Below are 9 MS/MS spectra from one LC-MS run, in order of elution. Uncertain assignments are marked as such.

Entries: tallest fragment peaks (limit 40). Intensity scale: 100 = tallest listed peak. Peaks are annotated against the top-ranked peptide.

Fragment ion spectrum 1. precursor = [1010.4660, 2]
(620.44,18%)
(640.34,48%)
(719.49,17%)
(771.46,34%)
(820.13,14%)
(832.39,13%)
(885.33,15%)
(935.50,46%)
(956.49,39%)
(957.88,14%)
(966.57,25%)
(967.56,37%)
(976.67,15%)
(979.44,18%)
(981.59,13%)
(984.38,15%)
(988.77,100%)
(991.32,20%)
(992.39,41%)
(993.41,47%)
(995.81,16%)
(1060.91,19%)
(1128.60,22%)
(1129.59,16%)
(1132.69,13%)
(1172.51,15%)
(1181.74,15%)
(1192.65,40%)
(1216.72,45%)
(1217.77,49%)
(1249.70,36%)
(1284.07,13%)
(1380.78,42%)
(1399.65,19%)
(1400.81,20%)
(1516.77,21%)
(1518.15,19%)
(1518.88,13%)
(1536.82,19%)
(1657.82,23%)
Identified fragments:
y5: 620.44
y6 +V: 719.49
y8 +SE: 935.50
y11 +GAE: 1192.65
y12 +G: 1249.70
y13 +M: 1380.78
y15 +GV: 1536.82
b7: 640.34
b8 +M: 771.46
b11 +GGA: 956.49
b13 +ES: 1172.51
b15 +EV: 1400.81
b17 +QE: 1657.82
Candidate: (carb)-AQAVAGVMGGAESEVQEDTK
Estimated confidence: good
Runners-up: none found
PTMs: carbamylation on the N-terminus | Formula: C81H134N24O34S

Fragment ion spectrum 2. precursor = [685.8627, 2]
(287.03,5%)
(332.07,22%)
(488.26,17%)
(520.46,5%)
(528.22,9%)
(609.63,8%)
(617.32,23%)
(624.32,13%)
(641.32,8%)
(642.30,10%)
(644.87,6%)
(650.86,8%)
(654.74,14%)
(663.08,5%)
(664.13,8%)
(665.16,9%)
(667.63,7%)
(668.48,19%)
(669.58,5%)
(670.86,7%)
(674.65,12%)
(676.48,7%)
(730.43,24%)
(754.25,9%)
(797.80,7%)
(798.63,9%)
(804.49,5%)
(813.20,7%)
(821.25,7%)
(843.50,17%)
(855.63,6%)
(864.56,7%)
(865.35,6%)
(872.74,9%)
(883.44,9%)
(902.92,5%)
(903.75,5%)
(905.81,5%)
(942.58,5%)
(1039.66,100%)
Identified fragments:
y4: 488.26
y5 +E: 617.32
y6 +L: 730.43
y7 +L: 843.50
y8 +V: 942.58
y9 +P: 1039.66
y9^2: 520.46
b2 +(cam)-C(cam)N: 332.07
b4 +PV: 528.22
b5 +L: 641.32
b6 +L: 754.25
b7 +E: 883.44
b5-NH3: 624.32
Candidate: (cam)-C(cam)NPVLLEPIMK
Estimated confidence: fair
Runners-up: none found

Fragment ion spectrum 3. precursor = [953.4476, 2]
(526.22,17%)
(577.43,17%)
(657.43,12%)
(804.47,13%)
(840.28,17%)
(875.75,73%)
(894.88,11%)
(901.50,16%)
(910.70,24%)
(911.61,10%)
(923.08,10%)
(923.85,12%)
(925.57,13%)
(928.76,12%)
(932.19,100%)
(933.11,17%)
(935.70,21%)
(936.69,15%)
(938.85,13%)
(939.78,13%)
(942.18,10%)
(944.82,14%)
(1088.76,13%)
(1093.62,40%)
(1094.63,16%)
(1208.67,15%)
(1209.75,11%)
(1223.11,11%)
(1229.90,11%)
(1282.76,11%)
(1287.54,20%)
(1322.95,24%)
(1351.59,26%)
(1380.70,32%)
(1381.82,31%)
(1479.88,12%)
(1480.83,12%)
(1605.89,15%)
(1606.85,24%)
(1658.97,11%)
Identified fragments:
y5: 577.43
y9: 1093.62
y10 +D: 1208.67
y12 +GD: 1380.70
y13 +V: 1479.88
y14^2 +Q: 804.47
y15^2 +A: 840.28
y16^2 +A: 875.75
b14: 1605.89
p-H2O^2: 944.82
y9 M+1: 1094.63
y10 M+1: 1209.75
y12 M+1: 1381.82
y13 M+1: 1480.83
Candidate: (carb)-IAAQVGDDPC(cam)C(cam)VYIGPK
Estimated confidence: good
Runners-up: none found
PTMs: carbamylation on the N-terminus, carbamidomethylation on C10 and carbamidomethylation on C11 | Formula: C81H128N22O27S2

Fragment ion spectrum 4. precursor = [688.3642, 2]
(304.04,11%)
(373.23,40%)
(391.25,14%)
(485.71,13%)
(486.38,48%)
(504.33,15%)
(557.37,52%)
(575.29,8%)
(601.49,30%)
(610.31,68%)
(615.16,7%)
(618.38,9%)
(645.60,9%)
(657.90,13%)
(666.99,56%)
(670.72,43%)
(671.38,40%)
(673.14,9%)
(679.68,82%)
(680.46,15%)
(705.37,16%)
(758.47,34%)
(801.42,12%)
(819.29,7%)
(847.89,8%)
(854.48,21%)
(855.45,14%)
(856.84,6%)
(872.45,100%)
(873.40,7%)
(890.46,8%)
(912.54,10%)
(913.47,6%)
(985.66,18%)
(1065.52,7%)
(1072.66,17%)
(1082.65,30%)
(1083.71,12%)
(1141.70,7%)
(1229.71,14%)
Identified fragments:
y5: 557.37
y6 +N: 671.38
y7 +S: 758.47
y8 +N: 872.45
y9 +L: 985.66
y10 +S: 1072.66
y11^2 +F: 610.31
b3 +(carb)-IFS: 391.25
b4 +L: 504.33
b5 +N: 618.38
b6 +S: 705.37
b7 +N: 819.29
b11: 1229.71
y8-H2O: 854.48
b3-H2O: 373.23
b4-H2O: 486.38
b7-H2O: 801.42
b10-NH3: 1141.70
p-H2O^2: 679.68
y8 M+1: 873.40
Candidate: (carb)-IFSLNSNPELAK
Estimated confidence: good
Runners-up: none found
PTMs: carbamylation on the N-terminus | Formula: C61H98N16O20

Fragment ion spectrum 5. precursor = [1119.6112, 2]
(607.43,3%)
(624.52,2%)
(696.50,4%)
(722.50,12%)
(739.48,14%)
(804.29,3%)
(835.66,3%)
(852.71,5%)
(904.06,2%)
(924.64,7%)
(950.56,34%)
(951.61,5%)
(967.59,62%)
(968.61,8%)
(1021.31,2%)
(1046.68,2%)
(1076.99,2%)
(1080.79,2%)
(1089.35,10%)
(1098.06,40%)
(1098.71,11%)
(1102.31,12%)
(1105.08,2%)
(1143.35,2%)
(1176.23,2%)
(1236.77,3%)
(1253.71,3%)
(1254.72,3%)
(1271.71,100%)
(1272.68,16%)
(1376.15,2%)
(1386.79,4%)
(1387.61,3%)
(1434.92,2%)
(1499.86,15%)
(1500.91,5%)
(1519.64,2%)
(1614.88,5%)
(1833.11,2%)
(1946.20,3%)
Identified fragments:
y13: 1271.71
y14 +D: 1386.79
y15 +I: 1499.86
y16 +D: 1614.88
b5: 624.52
b6 +D: 739.48
b7 +I: 852.71
b8 +D: 967.59
b13: 1434.92
y13-H2O: 1253.71
y13-NH3: 1254.72
b5-NH3: 607.43
b6-NH3: 722.50
b7-NH3: 835.66
b8-NH3: 950.56
b18-NH3: 1833.11
b19-NH3: 1946.20
b8-NH3 M+1: 951.61
b8 M+1: 968.61
y13 M+1: 1272.68
y14 M+1: 1387.61
y15 M+1: 1500.91
Candidate: (carb)-RVLLVDIDPQGNATSGLGIEK
Estimated confidence: speculative
Runners-up: none found

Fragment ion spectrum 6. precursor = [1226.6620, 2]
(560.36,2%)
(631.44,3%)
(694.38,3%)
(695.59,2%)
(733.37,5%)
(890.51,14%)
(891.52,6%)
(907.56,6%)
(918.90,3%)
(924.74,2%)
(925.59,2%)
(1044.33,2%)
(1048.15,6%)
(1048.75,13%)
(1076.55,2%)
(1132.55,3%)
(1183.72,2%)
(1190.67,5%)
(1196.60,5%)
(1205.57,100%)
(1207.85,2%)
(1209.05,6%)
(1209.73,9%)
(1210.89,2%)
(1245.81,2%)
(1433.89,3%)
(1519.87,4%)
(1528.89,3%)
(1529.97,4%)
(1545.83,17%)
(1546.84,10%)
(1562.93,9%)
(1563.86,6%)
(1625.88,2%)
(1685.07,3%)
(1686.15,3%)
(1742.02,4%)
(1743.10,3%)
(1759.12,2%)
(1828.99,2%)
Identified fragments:
y6: 694.38
y8 +PV: 890.51
y10 +LE: 1132.55
y11 +L: 1245.81
y14 +PGE: 1528.89
y15 +R: 1685.07
y19^2: 1048.15
b11: 1207.85
b13 +LL: 1433.89
b14 +E: 1562.93
b16 +PV: 1759.12
b8-NH3: 907.56
b11-NH3: 1190.67
b14-NH3: 1545.83
b16-NH3: 1742.02
b17-NH3: 1828.99
y8 M+1: 891.52
y14 M+1: 1529.97
b14-NH3 M+1: 1546.84
b14 M+1: 1563.86
y15 M+1: 1686.15
b16-NH3 M+1: 1743.10
Candidate: (carb)-GQEPITVRPGELLEPVSFEAIK
Estimated confidence: speculative
Runners-up: none found

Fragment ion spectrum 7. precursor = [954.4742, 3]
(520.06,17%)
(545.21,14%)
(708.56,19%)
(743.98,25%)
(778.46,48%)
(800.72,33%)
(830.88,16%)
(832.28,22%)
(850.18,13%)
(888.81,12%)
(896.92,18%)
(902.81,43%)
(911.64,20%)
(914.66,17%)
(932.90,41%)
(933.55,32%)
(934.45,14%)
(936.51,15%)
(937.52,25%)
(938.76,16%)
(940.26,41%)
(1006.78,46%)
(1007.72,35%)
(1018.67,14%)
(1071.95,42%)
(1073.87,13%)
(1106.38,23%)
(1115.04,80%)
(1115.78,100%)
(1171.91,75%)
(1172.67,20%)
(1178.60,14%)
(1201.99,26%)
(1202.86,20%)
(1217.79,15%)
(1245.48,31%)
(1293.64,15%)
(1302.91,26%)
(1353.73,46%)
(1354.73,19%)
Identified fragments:
y9: 911.64
y13^2: 708.56
y15^2 +IA: 800.72
y16^2 +V: 850.18
y17^2 +E: 914.66
y19^2 +NA: 1006.78
y20^2 +E: 1071.95
y21^2 +S: 1115.04
y22^2 +L: 1171.91
y23^2 +F: 1245.48
y24^2 +D: 1302.91
y25^3 +T: 902.81
b4: 520.06
y14^2 or y21^3: 743.98
Candidate: (carb)-ITDFLSENAEVIARYQGGNNAGHTIK
Estimated confidence: speculative
Runners-up: none found

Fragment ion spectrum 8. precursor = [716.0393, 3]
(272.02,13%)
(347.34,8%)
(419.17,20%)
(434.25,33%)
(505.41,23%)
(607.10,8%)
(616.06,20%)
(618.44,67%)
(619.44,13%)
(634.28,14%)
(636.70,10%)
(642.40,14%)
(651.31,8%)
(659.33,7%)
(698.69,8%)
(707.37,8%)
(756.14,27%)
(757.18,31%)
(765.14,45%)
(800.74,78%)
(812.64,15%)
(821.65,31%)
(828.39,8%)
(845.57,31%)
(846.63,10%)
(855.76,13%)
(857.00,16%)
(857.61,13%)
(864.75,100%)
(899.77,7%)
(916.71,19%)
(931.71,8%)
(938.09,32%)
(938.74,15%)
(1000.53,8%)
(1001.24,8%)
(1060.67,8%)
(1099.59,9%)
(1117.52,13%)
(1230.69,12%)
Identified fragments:
y3 +AEK: 347.34
y4 +S: 434.25
y5 +A: 505.41
y6 +I: 618.44
y8 +QV: 845.57
y9 +A: 916.71
y15^2: 757.18
y16^2 +S: 800.74
y17^2 +Q: 864.75
y18^2 +F: 938.09
b2 +(carb)-DL: 272.02
b3 +F: 419.17
b5 +QS: 634.28
b8 +PTV: 931.71
b9 +E: 1060.67
b10 +G: 1117.52
b11 +L: 1230.69
b11^2: 616.06
b12^2 +A: 651.31
b14^2 +QV: 765.14
b15^2 +I: 821.65
b16^2 +A: 857.00
b19^2 +SAE: 1000.53
y9-NH3: 899.77
b10-H2O: 1099.59
b11-H2O^2: 607.10
b12-H2O^2: 642.40
b14-H2O^2: 756.14
b15-H2O^2: 812.64
y6 M+1: 619.44
y8 M+1: 846.63
Candidate: (carb)-DLFQSPTVEGLAQVIASAEK
Estimated confidence: fair
Runners-up: none found

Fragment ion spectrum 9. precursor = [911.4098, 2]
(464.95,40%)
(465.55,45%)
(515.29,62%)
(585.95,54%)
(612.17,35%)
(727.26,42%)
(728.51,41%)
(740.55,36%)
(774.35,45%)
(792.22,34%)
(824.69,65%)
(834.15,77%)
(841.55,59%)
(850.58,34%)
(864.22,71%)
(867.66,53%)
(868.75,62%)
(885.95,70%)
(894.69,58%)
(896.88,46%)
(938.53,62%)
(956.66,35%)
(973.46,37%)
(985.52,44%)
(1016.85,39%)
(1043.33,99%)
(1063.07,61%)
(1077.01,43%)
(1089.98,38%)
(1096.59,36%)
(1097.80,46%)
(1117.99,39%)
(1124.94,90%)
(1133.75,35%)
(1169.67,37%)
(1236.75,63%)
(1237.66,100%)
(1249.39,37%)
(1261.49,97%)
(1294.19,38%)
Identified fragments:
y5: 612.17
y6 +D: 727.26
y11: 1236.75
b4: 515.29
b8: 867.66
Candidate: (carb)-LWGDAPLADLDFGM(ox)NQ
Estimated confidence: tentative
Runners-up: none found

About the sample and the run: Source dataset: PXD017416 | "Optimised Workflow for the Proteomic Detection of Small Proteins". The origin of the sample is Bacillus subtilis subsp. subtilis str. 168. For digestion, trypsin was used. Fragmentation mode: CID. The fragment scans are low resolution (about ±0.5 m/z).